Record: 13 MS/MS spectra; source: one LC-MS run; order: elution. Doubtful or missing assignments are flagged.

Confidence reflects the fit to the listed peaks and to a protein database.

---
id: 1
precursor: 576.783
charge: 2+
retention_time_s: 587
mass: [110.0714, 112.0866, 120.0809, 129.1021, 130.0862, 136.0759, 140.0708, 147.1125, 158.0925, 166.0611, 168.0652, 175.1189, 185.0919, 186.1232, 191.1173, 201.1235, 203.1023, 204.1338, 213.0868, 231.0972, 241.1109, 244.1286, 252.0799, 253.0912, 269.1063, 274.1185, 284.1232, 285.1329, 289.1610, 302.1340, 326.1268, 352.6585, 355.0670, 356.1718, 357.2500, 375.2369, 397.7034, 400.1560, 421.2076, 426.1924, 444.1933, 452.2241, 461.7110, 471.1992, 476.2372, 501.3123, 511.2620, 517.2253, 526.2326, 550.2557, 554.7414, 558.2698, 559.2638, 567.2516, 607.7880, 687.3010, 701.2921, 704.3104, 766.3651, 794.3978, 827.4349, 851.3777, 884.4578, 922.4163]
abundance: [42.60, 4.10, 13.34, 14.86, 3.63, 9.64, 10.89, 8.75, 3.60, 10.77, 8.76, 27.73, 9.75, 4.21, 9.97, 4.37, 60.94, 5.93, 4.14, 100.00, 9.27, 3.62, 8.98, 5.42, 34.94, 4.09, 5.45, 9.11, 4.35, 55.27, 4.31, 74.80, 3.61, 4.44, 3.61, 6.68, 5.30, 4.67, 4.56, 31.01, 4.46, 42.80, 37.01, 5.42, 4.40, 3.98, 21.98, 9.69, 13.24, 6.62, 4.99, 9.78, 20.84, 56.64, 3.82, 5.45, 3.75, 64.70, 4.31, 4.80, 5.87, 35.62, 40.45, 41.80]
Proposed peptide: MHGGGPDVVAGR, probability 80% / something unlisted, probability 20%
Neutral mass: 1151.551 Da
Peak identities: [(175.1189, "y1"), (501.3123, "y5"), (827.4349, "y9"), (884.4578, "y10"), (511.2620, "y11++"), (269.1063, "b2"), (326.1268, "b3"), (158.0925, "y1-NH3"), (241.1109, "a2"), (110.0714, "imm(H)"), (112.0866, "imm(R-NH3)")]

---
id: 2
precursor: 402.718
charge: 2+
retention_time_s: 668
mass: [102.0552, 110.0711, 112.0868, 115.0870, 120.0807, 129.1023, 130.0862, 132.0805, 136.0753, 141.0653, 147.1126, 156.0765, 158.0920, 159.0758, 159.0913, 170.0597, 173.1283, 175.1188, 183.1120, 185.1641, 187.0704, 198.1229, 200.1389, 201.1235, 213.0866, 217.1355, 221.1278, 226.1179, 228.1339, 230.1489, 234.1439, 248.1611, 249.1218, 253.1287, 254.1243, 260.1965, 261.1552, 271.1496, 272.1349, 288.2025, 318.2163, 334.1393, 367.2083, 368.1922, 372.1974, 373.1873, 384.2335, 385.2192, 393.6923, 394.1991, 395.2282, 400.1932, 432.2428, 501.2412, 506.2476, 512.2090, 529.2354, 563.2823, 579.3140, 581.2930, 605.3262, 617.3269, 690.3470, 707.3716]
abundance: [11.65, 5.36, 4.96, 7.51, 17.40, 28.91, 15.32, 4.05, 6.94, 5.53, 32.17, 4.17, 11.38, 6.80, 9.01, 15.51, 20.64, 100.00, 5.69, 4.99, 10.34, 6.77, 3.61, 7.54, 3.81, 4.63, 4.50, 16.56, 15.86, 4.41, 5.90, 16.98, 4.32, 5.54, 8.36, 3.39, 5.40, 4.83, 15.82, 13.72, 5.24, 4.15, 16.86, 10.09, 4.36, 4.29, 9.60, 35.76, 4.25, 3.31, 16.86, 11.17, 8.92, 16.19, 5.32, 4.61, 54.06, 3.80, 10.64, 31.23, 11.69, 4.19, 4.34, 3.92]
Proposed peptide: PQFPTSK, probability 98%
Chemical formula: C37H57N9O11 | Bonds covered: 5 of 6 | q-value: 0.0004 | Neutral mass: 803.421 Da
Peak identities: [(147.1126, "y1"), (234.1439, "y2"), (432.2428, "y4"), (579.3140, "y5"), (707.3716, "y6"), (226.1179, "b2"), (373.1873, "b3"), (129.1023, "y1-H2O"), (130.0862, "y1-NH3"), (690.3470, "y6-NH3"), (198.1229, "a2"), (394.1991, "parent-NH3++"), (120.0807, "imm(F)")]

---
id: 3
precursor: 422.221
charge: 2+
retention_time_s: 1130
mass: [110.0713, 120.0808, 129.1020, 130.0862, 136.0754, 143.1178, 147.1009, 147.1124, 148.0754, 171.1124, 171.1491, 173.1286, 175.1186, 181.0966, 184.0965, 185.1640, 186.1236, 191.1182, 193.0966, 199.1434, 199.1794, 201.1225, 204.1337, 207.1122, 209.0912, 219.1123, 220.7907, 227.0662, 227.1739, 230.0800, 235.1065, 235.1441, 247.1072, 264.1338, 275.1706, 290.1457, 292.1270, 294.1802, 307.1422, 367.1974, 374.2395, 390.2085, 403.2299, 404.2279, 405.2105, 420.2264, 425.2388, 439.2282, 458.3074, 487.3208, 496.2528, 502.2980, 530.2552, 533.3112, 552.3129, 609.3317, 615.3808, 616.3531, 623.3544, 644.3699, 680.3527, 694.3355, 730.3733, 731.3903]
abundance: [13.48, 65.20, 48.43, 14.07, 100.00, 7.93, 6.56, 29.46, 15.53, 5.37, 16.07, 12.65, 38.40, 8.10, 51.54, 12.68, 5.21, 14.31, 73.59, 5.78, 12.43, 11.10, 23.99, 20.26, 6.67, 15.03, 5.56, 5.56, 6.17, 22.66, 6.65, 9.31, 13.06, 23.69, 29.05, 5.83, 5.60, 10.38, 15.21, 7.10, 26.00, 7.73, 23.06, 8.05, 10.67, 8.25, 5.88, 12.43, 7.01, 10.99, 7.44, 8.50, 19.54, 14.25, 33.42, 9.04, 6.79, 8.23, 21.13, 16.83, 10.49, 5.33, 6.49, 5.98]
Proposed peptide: FSGYKGGK, probability 30% / something unlisted, probability 70%
Neutral mass: 842.427 Da
Peak identities: [(147.1124, "y1"), (204.1337, "y2"), (552.3129, "y5"), (609.3317, "y6"), (235.1065, "b2"), (292.1270, "b3"), (129.1020, "y1-H2O"), (130.0862, "y1-NH3"), (186.1236, "y2-H2O"), (207.1122, "a2"), (264.1338, "a3"), (120.0808, "imm(F)"), (136.0754, "imm(Y)")]

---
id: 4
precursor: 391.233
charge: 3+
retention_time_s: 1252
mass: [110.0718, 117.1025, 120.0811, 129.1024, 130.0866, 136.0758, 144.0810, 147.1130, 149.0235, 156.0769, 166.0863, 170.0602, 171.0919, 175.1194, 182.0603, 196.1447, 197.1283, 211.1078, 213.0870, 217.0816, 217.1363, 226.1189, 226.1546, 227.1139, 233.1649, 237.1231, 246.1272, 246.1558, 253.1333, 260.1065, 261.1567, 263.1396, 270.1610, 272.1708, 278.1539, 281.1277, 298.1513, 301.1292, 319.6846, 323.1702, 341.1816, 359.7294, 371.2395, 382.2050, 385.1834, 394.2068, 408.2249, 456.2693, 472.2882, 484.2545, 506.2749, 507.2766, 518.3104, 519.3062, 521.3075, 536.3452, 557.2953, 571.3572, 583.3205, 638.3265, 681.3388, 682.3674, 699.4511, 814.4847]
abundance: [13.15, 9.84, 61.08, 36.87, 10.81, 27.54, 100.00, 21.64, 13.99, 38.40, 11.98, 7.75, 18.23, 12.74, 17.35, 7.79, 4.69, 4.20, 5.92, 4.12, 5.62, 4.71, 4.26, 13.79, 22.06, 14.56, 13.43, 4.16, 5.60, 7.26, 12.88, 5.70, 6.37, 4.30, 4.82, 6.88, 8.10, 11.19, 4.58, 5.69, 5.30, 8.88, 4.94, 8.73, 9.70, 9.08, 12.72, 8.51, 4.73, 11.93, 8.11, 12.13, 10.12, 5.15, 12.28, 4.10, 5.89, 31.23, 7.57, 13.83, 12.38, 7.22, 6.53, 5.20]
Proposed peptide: IFPDKPVTVR, probability 75% / something unlisted, probability 25%
Neutral mass: 1170.677 Da
Peak identities: [(175.1194, "y1"), (571.3572, "y5"), (699.4511, "y6"), (814.4847, "y7"), (456.2693, "y8++"), (261.1567, "b2"), (583.3205, "b5-H2O"), (341.1816, "b6-NH3++"), (233.1649, "a2"), (120.0811, "imm(F)")]

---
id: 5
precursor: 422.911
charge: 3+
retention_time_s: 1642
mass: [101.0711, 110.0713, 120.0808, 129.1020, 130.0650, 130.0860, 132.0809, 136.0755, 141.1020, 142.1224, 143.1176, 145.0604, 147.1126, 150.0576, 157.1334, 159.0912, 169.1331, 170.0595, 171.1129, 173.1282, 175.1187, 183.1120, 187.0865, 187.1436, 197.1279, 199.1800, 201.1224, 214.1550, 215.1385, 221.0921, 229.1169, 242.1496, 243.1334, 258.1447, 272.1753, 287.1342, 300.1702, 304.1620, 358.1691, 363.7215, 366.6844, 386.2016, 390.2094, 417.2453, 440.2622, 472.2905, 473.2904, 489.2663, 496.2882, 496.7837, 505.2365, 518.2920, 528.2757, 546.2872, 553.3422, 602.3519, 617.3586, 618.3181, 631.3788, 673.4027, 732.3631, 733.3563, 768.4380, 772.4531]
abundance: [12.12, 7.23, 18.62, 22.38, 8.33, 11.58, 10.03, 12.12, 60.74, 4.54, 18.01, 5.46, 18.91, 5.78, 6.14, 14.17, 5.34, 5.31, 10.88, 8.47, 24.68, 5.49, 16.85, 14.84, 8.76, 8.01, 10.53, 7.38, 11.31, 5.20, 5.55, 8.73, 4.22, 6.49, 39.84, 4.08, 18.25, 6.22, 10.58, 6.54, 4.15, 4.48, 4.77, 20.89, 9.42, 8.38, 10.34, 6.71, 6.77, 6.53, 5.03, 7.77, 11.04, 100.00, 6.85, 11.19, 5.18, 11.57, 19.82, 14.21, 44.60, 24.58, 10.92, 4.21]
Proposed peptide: SGIQISQLGHVK, probability 90%
Chemical formula: C55H95N17O17 | Bonds covered: 7 of 11 | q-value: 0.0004 | Neutral mass: 1265.711 Da
Peak identities: [(147.1126, "y1"), (440.2622, "y4"), (553.3422, "y5"), (768.4380, "y7"), (145.0604, "b2"), (258.1447, "b3"), (386.2016, "b4"), (129.1020, "y1-H2O"), (130.0860, "y1-NH3"), (496.2882, "y9-H2O++"), (496.7837, "y9-NH3++"), (101.0711, "imm(Q)"), (110.0713, "imm(H)")]

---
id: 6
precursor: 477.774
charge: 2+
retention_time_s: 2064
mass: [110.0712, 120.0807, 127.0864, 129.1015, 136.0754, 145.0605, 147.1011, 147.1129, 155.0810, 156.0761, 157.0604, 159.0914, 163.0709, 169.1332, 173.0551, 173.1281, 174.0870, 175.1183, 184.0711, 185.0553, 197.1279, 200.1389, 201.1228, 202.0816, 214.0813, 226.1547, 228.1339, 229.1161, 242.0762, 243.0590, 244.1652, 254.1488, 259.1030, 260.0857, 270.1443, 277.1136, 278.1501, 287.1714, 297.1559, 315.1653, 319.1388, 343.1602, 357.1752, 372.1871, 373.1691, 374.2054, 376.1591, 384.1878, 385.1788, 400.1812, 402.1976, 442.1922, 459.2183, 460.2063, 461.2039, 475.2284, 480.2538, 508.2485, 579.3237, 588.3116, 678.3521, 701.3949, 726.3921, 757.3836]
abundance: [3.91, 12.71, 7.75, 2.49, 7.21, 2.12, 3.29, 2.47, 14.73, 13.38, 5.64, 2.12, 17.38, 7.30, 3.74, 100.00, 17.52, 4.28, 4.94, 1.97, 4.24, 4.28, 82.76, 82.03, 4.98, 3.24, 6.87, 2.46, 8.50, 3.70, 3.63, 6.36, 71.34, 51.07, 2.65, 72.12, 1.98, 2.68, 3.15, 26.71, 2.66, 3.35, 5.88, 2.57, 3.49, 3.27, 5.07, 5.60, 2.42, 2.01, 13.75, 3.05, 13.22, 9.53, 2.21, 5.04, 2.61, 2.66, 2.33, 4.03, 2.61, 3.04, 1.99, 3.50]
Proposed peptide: GPVLLVGYH, probability 90%
Chemical formula: C46H71N11O11 | Bonds covered: 7 of 8 | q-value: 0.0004 | Neutral mass: 953.533 Da
Peak identities: [(156.0761, "y1"), (319.1388, "y2"), (376.1591, "y3"), (475.2284, "y4"), (588.3116, "y5"), (701.3949, "y6"), (155.0810, "b2"), (254.1488, "b3"), (127.0864, "a2"), (226.1547, "a3"), (110.0712, "imm(H)"), (136.0754, "imm(Y)")]

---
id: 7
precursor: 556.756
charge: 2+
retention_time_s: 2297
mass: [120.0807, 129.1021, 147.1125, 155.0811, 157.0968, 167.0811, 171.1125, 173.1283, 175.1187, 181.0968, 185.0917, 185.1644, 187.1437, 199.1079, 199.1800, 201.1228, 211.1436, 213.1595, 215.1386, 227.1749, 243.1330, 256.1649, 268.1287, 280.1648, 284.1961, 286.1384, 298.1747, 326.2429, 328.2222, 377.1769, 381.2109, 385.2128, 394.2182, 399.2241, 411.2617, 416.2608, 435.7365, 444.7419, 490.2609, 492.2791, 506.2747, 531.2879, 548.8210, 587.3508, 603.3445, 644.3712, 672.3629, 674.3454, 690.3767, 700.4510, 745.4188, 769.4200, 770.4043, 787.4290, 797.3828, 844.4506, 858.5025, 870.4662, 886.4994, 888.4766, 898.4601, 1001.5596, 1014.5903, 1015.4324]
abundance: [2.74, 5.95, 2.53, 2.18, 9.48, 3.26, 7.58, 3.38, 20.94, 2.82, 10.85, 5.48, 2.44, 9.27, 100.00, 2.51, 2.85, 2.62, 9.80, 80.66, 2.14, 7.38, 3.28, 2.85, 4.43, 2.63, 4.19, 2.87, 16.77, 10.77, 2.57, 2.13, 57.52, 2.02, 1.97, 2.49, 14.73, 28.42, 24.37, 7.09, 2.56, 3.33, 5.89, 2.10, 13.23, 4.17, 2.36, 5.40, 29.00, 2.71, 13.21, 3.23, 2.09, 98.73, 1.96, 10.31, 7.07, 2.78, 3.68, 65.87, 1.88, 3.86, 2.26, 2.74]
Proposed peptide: no confident match
Neutral mass: 1111.497 Da

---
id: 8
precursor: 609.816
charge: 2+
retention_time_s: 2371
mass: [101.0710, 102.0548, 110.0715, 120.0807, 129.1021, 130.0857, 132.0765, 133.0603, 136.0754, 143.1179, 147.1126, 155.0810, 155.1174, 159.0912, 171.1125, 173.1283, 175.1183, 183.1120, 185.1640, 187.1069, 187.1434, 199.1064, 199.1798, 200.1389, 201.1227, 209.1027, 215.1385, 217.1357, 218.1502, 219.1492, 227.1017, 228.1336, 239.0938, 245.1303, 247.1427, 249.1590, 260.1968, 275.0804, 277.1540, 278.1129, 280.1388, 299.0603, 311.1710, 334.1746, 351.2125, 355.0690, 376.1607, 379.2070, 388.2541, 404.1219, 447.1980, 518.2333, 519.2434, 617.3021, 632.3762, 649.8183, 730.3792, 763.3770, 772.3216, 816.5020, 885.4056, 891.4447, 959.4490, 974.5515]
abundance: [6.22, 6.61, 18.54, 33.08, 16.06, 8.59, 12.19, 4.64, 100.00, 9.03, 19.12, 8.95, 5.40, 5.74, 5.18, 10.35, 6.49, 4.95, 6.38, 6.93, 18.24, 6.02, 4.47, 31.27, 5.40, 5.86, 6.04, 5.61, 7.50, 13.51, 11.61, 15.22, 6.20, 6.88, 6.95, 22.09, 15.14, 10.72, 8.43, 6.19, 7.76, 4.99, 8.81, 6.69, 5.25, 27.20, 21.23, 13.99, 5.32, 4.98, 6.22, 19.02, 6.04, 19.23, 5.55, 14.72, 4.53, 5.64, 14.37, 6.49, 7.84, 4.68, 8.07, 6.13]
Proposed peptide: PGMM[+15.9949]AINLDLK, probability 30% / PGM[+15.9949]MAINLDLK, probability 20% / something unlisted, probability 50%
Too few site-determining ions to place the modification firmly.
Neutral mass: 1217.617 Da
Peak identities under the best match: [(147.1126, "y1"), (260.1968, "y2"), (155.0810, "b2"), (959.4490, "b9"), (129.1021, "y1-H2O"), (130.0857, "y1-NH3")]

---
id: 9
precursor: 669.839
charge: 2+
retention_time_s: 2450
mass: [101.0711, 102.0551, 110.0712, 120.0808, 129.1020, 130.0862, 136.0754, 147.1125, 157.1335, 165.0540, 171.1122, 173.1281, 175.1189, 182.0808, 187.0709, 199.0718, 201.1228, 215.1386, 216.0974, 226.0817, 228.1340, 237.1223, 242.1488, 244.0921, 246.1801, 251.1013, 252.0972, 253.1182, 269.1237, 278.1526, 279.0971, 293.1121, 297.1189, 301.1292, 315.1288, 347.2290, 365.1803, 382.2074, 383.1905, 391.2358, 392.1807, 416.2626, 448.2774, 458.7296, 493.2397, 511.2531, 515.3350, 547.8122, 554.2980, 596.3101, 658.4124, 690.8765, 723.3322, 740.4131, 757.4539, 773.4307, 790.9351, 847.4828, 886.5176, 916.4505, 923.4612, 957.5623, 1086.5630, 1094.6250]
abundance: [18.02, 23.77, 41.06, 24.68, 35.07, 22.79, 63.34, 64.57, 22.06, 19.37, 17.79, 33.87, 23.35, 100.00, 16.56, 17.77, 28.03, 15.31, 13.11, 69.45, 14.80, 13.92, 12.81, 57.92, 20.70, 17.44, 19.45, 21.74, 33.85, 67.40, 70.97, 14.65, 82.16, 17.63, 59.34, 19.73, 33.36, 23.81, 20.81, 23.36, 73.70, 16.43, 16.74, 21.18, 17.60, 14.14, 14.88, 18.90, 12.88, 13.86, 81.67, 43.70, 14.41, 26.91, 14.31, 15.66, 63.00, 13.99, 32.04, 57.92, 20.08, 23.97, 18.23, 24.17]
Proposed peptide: HYLSLTSGGLGAY, probability 60% / something unlisted, probability 40%
Neutral mass: 1337.663 Da
Peak identities: [(182.0808, "y1"), (253.1182, "y2"), (301.1292, "b2"), (916.4505, "b9"), (458.7296, "b9++"), (1086.5630, "b11"), (110.0712, "imm(H)"), (136.0754, "imm(Y)")]

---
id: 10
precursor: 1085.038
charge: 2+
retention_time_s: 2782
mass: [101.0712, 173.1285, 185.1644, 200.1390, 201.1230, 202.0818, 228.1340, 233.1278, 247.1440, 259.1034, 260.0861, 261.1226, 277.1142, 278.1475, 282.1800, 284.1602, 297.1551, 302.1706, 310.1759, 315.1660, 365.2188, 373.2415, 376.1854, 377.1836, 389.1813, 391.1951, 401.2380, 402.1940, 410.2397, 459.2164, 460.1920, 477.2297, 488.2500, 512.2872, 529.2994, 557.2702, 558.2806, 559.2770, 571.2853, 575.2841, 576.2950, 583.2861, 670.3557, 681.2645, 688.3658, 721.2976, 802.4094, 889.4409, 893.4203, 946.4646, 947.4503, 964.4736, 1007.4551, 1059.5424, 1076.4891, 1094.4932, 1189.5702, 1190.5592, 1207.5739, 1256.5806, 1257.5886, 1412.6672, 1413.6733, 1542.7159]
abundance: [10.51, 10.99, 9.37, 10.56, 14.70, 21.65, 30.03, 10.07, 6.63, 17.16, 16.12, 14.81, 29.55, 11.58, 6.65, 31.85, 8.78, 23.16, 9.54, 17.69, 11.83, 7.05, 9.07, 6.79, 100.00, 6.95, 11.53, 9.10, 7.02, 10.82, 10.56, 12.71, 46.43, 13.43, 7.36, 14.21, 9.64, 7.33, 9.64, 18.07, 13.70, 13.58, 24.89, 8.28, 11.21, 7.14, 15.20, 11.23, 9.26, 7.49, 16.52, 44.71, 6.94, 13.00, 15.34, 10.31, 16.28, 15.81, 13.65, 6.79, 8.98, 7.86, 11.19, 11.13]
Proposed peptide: TSLVQVEGVNTTEEVSWYK, probability 90%
Chemical formula: C96H149N23O34 | Bonds covered: 7 of 18 | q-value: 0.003 | Neutral mass: 2168.061 Da
Peak identities: [(310.1759, "y2"), (583.2861, "y4"), (1256.5806, "y10"), (1412.6672, "y12"), (302.1706, "b3"), (401.2380, "b4"), (529.2994, "b5"), (284.1602, "b3-H2O"), (373.2415, "a4"), (101.0712, "imm(Q)"), (1257.5886, "y10 13C"), (1413.6733, "y12 13C")]

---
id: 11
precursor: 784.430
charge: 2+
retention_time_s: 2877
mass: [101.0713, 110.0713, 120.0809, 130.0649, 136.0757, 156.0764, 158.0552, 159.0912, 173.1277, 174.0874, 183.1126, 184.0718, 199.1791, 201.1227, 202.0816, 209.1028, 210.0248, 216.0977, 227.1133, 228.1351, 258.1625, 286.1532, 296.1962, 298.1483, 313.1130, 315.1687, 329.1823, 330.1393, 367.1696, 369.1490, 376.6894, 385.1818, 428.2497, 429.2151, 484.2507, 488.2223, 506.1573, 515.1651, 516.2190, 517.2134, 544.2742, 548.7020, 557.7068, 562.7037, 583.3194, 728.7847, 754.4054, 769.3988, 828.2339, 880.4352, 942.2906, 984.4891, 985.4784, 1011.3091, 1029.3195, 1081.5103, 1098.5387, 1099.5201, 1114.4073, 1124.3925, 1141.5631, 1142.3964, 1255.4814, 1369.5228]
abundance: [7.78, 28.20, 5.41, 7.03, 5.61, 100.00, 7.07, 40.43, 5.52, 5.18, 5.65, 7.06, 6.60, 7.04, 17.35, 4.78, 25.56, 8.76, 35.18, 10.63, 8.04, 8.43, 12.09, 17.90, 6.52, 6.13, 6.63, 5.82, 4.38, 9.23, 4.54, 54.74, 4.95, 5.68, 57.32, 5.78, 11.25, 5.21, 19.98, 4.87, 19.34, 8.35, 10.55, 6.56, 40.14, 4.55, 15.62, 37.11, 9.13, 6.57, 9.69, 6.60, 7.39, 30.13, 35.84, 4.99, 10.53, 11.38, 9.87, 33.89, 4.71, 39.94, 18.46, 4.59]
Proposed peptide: VTLIC[+57.0215]NLPIPDNAK, probability 65% / something unlisted, probability 35%
Neutral mass: 1566.845 Da
Peak identities: [(544.2742, "y5"), (754.4054, "y7"), (1141.5631, "y10"), (201.1227, "b2"), (315.1687, "y3-NH3"), (429.2151, "y4-H2O"), (183.1126, "b2-H2O"), (296.1962, "b3-H2O"), (173.1277, "a2")]

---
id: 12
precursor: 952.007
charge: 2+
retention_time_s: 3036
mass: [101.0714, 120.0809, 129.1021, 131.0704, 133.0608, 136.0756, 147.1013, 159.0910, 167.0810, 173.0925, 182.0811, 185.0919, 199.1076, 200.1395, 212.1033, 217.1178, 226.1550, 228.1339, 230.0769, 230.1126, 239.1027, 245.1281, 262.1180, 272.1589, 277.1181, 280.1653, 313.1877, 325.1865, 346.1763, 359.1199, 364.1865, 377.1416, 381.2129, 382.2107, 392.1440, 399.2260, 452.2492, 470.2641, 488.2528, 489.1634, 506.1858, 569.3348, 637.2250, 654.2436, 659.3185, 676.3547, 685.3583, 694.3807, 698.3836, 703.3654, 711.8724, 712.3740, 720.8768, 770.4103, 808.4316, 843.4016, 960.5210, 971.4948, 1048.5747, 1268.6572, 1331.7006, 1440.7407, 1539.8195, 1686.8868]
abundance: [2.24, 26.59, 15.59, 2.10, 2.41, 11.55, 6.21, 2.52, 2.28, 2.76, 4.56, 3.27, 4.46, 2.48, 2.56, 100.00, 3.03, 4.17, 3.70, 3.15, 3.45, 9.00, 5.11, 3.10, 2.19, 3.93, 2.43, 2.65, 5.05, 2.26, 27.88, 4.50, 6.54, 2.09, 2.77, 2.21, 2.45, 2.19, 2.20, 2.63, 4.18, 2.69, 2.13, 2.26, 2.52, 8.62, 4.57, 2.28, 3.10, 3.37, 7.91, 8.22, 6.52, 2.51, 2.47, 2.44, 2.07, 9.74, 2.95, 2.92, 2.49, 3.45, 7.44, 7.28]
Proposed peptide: KPSPGNLNYPSITAVFPT, probability 99%
Chemical formula: C88H135N21O26 | Bonds covered: 10 of 17 | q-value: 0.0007 | Neutral mass: 1901.999 Da
Peak identities: [(217.1178, "y2"), (364.1865, "y3"), (226.1550, "b2"), (313.1877, "b3"), (694.3807, "b7"), (808.4316, "b8"), (971.4948, "b9"), (1268.6572, "b12"), (685.3583, "b13++"), (1440.7407, "b14"), (720.8768, "b14++"), (1539.8195, "b15"), (770.4103, "b15++"), (1686.8868, "b16"), (199.1076, "y2-H2O"), (346.1763, "y3-H2O"), (676.3547, "b13-H2O++"), (711.8724, "b14-H2O++"), (167.0810, "PS-H2O internal"), (173.0925, "TA internal"), (185.0919, "PS internal"), (200.1395, "NL-CO internal"), (228.1339, "NL internal"), (245.1281, "FP internal"), (272.1589, "TAV internal"), (382.2107, "PGNL internal"), (399.2260, "PSIT internal"), (470.2641, "PSITA internal"), (488.2528, "LNYP internal"), (659.3185, "PGNLNY internal"), (120.0809, "imm(F)"), (136.0756, "imm(Y)"), (712.3740, "b14-H2O++ 13C")]

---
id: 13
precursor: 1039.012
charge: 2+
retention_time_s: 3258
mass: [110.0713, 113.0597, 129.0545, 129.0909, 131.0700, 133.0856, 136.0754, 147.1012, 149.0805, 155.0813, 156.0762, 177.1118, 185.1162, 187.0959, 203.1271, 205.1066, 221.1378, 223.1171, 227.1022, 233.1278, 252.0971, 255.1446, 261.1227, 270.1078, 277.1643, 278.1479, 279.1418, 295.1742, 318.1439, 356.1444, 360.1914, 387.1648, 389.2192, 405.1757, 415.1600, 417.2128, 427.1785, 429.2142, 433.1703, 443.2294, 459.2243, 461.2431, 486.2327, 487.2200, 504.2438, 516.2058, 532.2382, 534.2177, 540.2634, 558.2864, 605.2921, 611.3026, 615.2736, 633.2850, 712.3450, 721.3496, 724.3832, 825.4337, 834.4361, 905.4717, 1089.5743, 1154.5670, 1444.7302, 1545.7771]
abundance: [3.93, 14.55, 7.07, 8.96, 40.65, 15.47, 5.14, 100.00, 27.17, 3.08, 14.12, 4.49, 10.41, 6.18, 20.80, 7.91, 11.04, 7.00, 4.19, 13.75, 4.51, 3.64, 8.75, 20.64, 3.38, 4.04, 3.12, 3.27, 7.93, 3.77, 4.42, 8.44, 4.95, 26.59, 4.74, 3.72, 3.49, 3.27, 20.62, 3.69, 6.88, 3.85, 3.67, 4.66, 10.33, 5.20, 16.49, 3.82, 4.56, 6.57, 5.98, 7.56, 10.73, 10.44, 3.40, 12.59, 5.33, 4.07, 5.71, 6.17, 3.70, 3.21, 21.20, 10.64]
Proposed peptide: DGPYVTPEEALAIYTTTVH, probability 99%
Chemical formula: C94H141N21O32 | Bonds covered: 10 of 18 | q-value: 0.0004 | Neutral mass: 2076.009 Da
Peak identities: [(156.0762, "y1"), (255.1446, "y2"), (558.2864, "y5"), (721.3496, "y6"), (834.4361, "y7"), (905.4717, "y8"), (1444.7302, "y13"), (1545.7771, "y14"), (270.1078, "b3"), (433.1703, "b4"), (532.2382, "b5"), (633.2850, "b6"), (252.0971, "b3-H2O"), (415.1600, "b4-H2O"), (615.2736, "b6-H2O"), (405.1757, "a4"), (504.2438, "a5"), (605.2921, "a6"), (318.1439, "GPY internal"), (356.1444, "PEE internal"), (360.1914, "PYV internal"), (417.2128, "GPYV internal"), (427.1785, "PEEA internal"), (540.2634, "PEEAL internal"), (611.3026, "PEEALA internal"), (110.0713, "imm(H)"), (136.0754, "imm(Y)")]

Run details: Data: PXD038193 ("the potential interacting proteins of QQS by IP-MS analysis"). In terms of species, the sample is from Arabidopsis thaliana. The digest was prepared with trypsin. MS instrument: LTQ | fragmentation: HCD.